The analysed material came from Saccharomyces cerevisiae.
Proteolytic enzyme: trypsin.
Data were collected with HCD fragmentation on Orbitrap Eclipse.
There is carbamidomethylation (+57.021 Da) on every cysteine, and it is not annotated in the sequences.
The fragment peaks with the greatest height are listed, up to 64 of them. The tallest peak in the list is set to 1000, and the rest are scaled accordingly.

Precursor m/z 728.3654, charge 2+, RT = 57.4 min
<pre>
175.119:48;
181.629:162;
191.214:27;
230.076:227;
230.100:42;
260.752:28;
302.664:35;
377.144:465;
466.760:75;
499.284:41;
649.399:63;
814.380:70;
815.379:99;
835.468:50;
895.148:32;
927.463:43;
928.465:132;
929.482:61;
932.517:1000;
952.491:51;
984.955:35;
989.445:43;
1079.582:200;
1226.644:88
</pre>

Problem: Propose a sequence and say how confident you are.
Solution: NDFFPGEVVYLR, probability 99%

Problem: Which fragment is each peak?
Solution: [(175.119, "y1"), (230.076, "b2"), (377.144, "b3"), (466.760, "y8^2"), (649.399, "y5"), (835.468, "y7"), (932.517, "y8"), (1079.582, "y9"), (1226.644, "y10")]